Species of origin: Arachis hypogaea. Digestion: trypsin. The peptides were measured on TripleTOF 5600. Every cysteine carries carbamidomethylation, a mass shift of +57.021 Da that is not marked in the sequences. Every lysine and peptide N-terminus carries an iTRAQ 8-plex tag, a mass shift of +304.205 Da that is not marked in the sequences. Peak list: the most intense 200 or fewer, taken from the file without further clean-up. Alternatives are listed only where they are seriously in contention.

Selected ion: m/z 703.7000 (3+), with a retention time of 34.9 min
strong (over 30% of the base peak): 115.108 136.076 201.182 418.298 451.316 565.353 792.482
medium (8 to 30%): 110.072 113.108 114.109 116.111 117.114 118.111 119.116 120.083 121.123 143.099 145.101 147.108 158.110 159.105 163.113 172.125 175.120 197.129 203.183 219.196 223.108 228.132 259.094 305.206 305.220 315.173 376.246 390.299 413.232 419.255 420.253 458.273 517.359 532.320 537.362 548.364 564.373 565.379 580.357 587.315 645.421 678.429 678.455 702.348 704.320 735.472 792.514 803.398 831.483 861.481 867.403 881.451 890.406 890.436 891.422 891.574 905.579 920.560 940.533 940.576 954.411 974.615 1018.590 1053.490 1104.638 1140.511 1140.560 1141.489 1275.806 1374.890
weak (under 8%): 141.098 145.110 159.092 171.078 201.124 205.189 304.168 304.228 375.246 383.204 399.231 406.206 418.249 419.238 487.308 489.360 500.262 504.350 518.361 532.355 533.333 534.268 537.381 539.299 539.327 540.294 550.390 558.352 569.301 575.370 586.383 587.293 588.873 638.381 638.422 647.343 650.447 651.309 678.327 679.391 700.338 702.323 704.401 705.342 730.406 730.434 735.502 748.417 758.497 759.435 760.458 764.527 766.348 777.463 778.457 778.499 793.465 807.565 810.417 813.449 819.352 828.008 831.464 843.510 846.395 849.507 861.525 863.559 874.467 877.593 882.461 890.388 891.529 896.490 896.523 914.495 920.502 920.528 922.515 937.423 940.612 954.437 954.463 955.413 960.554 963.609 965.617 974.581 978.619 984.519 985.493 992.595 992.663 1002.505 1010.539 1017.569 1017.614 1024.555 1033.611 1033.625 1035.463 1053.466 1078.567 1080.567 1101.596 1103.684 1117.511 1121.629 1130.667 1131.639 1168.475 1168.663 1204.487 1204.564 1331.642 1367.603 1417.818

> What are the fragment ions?
tag reporter = 113.108, tag reporter = 114.109, tag reporter = 115.108, tag reporter = 116.111, tag reporter = 117.114, tag reporter = 118.111, tag reporter = 119.116, tag reporter = 121.123, Imm-Y = 136.076, y(1) = 175.120, a(1) = 390.299, b(1) = 418.298, y(4)-CH4SO = 458.273, a(2) = 537.362, y(5)-CH4SO = 587.315, a(3) = 650.447, y(5) = 651.309, b(3) = 678.455, y(6)-CH4SO = 702.348, b(4) = 735.472, y(6) = 766.348, b(5) = 792.482, y(15)^2 = 846.395, y(7) = 867.403, b(6) = 905.579, y(8) = 954.411, y(8) iso1 = 955.413, b(7)-H2O = 974.615, b(7) = 992.595, y(9)-CH4SO = 1053.490

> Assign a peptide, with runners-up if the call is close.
{"LFIGGISYSTDEM(+15.99)SLR": "very high"}

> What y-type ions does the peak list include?
y1, y5, y6, y7, y8 and y15.

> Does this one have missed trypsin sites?
Zero missed sites.

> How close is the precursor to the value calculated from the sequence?
Calc. m/z 703.6995, error +0.7 ppm.